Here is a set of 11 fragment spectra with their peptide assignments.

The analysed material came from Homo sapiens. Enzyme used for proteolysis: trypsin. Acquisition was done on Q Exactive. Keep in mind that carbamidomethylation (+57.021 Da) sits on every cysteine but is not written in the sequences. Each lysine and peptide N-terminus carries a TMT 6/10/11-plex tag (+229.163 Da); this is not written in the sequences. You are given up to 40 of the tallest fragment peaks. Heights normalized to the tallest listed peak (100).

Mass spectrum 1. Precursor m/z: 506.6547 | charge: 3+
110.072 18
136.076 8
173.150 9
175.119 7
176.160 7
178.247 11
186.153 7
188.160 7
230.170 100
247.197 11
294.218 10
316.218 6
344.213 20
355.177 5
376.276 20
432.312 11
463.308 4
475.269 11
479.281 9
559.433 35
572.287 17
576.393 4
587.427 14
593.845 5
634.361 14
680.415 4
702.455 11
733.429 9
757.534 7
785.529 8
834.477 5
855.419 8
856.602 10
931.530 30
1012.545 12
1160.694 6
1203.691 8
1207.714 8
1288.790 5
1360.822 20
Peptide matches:
  KPTVEEK	98%
Calculated mass: 1516.9433 Da
Explained intensity: 48%
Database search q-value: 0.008
Observed mass: 1516.942 Da
Interpreted peaks:
- intact tag, 230.170
- b1(2+), 294.218
- y1, 376.276
- a1, 559.433
- b1, 587.427
- y3, 634.361
- y4, 733.429
- a3, 757.534
- b3, 785.529
- y5, 834.477
- y6, 931.530

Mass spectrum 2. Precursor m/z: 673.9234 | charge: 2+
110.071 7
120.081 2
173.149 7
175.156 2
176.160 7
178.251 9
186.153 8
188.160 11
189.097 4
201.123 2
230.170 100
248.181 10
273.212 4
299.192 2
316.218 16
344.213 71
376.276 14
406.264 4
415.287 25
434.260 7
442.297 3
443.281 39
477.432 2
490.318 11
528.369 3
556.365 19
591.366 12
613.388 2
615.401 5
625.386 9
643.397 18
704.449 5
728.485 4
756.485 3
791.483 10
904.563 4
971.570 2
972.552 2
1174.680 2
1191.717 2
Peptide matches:
  NVLSLTNK	99%
Calculated mass: 1345.8335 Da
Explained intensity: 79%
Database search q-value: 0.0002
Observed mass: 1345.832 Da
Interpreted peaks:
- internal-LS, 201.123
- intact tag, 230.170
- a1, 316.218
- b1, 344.213
- y1, 376.276
- a2, 415.287
- b2, 443.281
- y2, 490.318
- a3, 528.369
- b3, 556.365
- y3, 591.366
- a4, 615.401
- b4-H2O, 625.386
- b4, 643.397
- y4, 704.449
- a5, 728.485
- b5, 756.485
- y5, 791.483
- y6, 904.563
- b7, 971.570

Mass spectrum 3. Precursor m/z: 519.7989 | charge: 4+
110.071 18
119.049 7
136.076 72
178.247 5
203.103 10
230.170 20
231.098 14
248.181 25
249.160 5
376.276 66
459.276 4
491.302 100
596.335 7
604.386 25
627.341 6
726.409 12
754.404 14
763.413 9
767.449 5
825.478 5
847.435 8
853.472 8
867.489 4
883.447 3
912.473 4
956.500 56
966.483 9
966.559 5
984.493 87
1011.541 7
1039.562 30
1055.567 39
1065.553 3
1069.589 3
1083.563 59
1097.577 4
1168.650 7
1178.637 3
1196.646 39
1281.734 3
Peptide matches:
  TEVSSNHVLIYLDK	99%
Calculated mass: 2075.1669 Da
Explained intensity: 76%
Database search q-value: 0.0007
Observed mass: 2075.166 Da
Interpreted peaks:
- imm(H), 110.071
- imm(Y), 136.076
- intact tag, 230.170
- y1, 376.276
- y2, 491.302
- y3, 604.386
- y4, 767.449
- b6, 847.435
- a7, 956.500
- b7-H2O, 966.483
- b7, 984.493
- a8, 1055.567
- b8-H2O, 1065.553
- b8, 1083.563
- a9, 1168.650
- b9-H2O, 1178.637
- b9, 1196.646

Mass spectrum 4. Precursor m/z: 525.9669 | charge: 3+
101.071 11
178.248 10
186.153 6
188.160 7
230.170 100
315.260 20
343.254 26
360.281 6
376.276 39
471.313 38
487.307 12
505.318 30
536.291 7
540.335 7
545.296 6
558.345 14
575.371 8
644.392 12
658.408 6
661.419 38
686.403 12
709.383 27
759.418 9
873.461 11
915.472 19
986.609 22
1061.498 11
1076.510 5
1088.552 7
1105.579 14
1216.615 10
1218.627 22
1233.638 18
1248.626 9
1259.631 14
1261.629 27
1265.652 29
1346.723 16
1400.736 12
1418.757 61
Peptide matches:
  IQSQNDREK	99%
Calculated mass: 1574.8782 Da
Explained intensity: 60%
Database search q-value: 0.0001
Observed mass: 1574.879 Da
Interpreted peaks:
- imm(Q), 101.071
- intact tag, 230.170
- a1, 315.260
- b1, 343.254
- y1, 376.276
- b2, 471.313
- y2-H2O, 487.307
- y2, 505.318
- b7(2+), 536.291
- b3-H2O, 540.335
- b3, 558.345
- y3-NH3, 644.392
- a4, 658.408
- y3, 661.419
- b4, 686.403
- y4-NH3, 759.418
- y5-NH3, 873.461
- b6, 915.472
- y7-NH3, 1088.552
- y7, 1105.579
- y8-NH3, 1216.615
- y8, 1233.638

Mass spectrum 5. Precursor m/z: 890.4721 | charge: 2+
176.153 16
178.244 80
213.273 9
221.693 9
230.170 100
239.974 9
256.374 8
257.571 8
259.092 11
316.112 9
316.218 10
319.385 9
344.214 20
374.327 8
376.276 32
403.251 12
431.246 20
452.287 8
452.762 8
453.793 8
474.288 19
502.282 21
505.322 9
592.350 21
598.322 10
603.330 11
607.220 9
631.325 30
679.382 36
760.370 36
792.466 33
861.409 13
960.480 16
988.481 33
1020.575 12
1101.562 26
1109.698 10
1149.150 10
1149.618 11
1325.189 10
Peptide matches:
  NSAEEEVLSSEK	99%
Calculated mass: 1778.9304 Da
Explained intensity: 67%
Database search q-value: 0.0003
Observed mass: 1778.930 Da
Interpreted peaks:
- intact tag, 230.170
- internal-EE, 259.092
- a1, 316.218
- b1, 344.214
- y1, 376.276
- a2, 403.251
- b2, 431.246
- a3, 474.288
- b3, 502.282
- y2, 505.322
- y3, 592.350
- a4, 603.330
- b4, 631.325
- y4, 679.382
- b5, 760.370
- y5, 792.466
- a7, 960.480
- b7, 988.481
- y7, 1020.575
- b8, 1101.562
- y8, 1149.618

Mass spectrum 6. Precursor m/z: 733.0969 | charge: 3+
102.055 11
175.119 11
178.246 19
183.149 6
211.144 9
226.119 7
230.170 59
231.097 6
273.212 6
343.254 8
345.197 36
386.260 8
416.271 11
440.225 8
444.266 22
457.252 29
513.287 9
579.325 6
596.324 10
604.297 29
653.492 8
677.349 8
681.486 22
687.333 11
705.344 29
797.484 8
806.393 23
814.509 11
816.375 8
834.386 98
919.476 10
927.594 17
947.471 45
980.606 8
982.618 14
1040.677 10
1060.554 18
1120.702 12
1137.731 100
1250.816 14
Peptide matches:
  DVCTELLPLIKPQGR	99%
Calculated mass: 2196.2706 Da
Explained intensity: 87%
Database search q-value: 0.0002
Observed mass: 2196.269 Da
Interpreted peaks:
- imm(E), 102.055
- y1, 175.119
- internal-LP-CO, 183.149
- internal-LP, 211.144
- internal-PQ, 226.119
- intact tag, 230.170
- internal-TE, 231.097
- b1, 345.197
- a2, 416.271
- y4-NH3, 440.225
- b2, 444.266
- y4, 457.252
- b3, 604.297
- a4, 677.349
- internal-PLIK, 681.486
- b4-H2O, 687.333
- b4, 705.344
- a5, 806.393
- y5, 814.509
- b5-H2O, 816.375
- b5, 834.386
- a6, 919.476
- y6, 927.594
- b6, 947.471
- y7, 1040.677
- b7, 1060.554
- y8-NH3, 1120.702
- y8, 1137.731
- y9, 1250.816

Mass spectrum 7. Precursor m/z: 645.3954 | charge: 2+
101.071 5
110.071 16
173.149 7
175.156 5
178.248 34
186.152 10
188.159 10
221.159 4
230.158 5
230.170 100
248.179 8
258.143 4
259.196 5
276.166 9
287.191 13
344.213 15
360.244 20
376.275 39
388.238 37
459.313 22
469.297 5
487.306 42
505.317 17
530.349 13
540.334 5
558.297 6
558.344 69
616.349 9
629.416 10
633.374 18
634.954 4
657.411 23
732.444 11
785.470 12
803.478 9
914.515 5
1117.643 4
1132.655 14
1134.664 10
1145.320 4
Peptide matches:
  GTVAVQEK	99%
Calculated mass: 1288.7756 Da
Explained intensity: 75%
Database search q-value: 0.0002
Observed mass: 1288.776 Da
Interpreted peaks:
- imm(Q), 101.071
- intact tag, 230.170
- a1, 259.196
- b1, 287.191
- a2, 360.244
- y1, 376.275
- b2, 388.238
- a3, 459.313
- b3-H2O, 469.297
- b3, 487.306
- y2, 505.317
- a4, 530.349
- b4-H2O, 540.334
- b4, 558.344
- y3-NH3, 616.349
- a5, 629.416
- y3, 633.374
- b5, 657.411
- y4, 732.444
- b6, 785.470
- y5, 803.478
- b7, 914.515

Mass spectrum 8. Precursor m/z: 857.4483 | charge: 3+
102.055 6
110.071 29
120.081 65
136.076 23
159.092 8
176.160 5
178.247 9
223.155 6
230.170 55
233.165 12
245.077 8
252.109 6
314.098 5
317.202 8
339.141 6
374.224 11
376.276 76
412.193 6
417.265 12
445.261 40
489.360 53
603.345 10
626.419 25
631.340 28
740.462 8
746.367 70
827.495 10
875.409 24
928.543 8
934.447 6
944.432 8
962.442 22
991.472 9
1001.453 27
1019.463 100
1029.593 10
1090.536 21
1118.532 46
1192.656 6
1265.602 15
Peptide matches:
  SGAWDESGVFIYTTSNHIK	99%
Calculated mass: 2569.3218 Da
Explained intensity: 95%
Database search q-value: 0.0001
Observed mass: 2569.323 Da
Interpreted peaks:
- imm(E), 102.055
- imm(H), 110.071
- imm(F), 120.081
- imm(Y), 136.076
- imm(W), 159.092
- intact tag, 230.170
- internal-DE, 245.077
- internal-NH, 252.109
- b1, 317.202
- internal-SNH, 339.141
- b2, 374.224
- y1, 376.276
- a3, 417.265
- b3, 445.261
- y2, 489.360
- a4, 603.345
- y3, 626.419
- b4, 631.340
- y4, 740.462
- b5, 746.367
- y5, 827.495
- b6, 875.409
- y6, 928.543
- a7, 934.447
- b7-H2O, 944.432
- b7, 962.442
- a8, 991.472
- b8-H2O, 1001.453
- b8, 1019.463
- y7, 1029.593
- a9, 1090.536
- b9, 1118.532
- y8, 1192.656
- b10, 1265.602

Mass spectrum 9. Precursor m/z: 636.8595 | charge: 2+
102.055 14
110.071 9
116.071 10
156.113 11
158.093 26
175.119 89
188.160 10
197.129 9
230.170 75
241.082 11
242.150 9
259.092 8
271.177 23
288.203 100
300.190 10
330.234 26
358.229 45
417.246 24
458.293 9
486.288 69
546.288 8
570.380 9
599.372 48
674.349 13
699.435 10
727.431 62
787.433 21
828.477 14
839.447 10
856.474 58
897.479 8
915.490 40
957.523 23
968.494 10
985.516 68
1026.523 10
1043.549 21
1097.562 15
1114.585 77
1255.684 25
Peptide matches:
  QQLQEELR	99%
Calculated mass: 1271.7037 Da
Explained intensity: 81%
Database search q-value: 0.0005
Observed mass: 1271.704 Da
Interpreted peaks:
- imm(E), 102.055
- y1-NH3, 158.093
- y1, 175.119
- intact tag, 230.170
- internal-EE-H2O, 241.082
- internal-QL, 242.150
- internal-EE, 259.092
- y2-NH3, 271.177
- y2, 288.203
- a1, 330.234
- b1, 358.229
- y3, 417.246
- a2, 458.293
- b2, 486.288
- y4, 546.288
- b3, 599.372
- y5, 674.349
- a4, 699.435
- b4, 727.431
- y6, 787.433
- a5, 828.477
- b5-NH3, 839.447
- b5, 856.474
- y7-H2O, 897.479
- y7, 915.490
- a6, 957.523
- b6-NH3, 968.494
- b6, 985.516

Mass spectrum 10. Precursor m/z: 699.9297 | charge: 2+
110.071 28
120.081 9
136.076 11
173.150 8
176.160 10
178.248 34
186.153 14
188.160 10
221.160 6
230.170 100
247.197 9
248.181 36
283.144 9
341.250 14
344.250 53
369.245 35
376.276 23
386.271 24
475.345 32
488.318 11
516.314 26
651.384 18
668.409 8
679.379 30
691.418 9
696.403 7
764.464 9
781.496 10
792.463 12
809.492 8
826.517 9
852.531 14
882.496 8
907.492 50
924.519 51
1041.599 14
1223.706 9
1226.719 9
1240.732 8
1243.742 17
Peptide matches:
  RFYLDVK	99%
Calculated mass: 1397.8437 Da
Explained intensity: 51%
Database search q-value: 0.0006
Observed mass: 1397.845 Da
Interpreted peaks:
- imm(F), 120.081
- imm(Y), 136.076
- intact tag, 230.170
- y1, 376.276
- b1, 386.271
- y2, 475.345
- b2-NH3, 516.314
- a3, 668.409
- b3-NH3, 679.379
- parent-NH3(2+), 691.418
- b3, 696.403
- a4, 781.496
- b4-NH3, 792.463
- b4, 809.492
- b5-NH3, 907.492
- b5, 924.519

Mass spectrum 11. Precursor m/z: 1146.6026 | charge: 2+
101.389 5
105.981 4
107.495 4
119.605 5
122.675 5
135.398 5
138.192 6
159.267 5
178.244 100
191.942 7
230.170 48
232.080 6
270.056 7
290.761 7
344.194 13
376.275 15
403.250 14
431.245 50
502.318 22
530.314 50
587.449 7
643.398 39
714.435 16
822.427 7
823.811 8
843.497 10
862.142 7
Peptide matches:
  NSVLAQGPGATSSAANTCK	90%
Calculated mass: 2291.1945 Da
Explained intensity: 55%
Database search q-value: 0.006
Observed mass: 2291.191 Da
Interpreted peaks:
- intact tag, 230.170
- y1, 376.275
- a2, 403.250
- b2, 431.245
- a3, 502.318
- b3, 530.314
- b4, 643.398
- b5, 714.435
- y5, 822.427